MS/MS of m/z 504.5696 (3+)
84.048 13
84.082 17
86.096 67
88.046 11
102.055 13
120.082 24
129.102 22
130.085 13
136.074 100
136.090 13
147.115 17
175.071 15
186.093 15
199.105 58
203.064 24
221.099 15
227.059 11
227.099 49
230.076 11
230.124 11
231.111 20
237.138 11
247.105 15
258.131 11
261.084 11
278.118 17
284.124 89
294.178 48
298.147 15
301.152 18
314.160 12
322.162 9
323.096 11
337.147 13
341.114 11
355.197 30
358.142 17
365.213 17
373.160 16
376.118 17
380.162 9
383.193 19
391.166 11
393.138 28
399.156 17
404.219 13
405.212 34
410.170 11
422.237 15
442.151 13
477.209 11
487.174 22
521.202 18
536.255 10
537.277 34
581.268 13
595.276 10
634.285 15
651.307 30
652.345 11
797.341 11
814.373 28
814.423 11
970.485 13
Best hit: DSLPEGVYNDQFK 99%
Mods: none
Theoretical neutral mass: 1510.6940 Da
Precursor mass error: -4.6 ppm
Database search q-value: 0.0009
Protein's organism: Escherichia coli
Order not fixed by the main ion series: D1-S2, L3-V7
Labelled peaks: immonium K-NH3 at 84.082, immonium L/I at 86.096, immonium E at 102.055, immonium F at 120.082, y1-H2O at 129.102, y1-NH3 at 130.085, immonium Y at 136.074, y1 at 147.115, a2 at 175.071, b2 at 203.064, int. PEG at 284.124, y2 at 294.178, int. PEGV at 383.193, int. YND at 393.138, y3-NH3 at 405.212, y3 at 422.237, y4 at 537.277, b6-H2O at 581.268, y5-NH3 at 634.285, y5 at 651.307, y6-NH3 at 797.341, y6 at 814.373

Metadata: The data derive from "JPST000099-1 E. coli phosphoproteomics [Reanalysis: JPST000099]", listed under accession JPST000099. The specimen is from Escherichia coli. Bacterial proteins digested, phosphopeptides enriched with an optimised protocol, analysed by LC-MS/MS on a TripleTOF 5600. Sample conditions: extract: phosphopeptide enrichment. For digestion, trypsin was used. The instrument was TripleTOF 5600.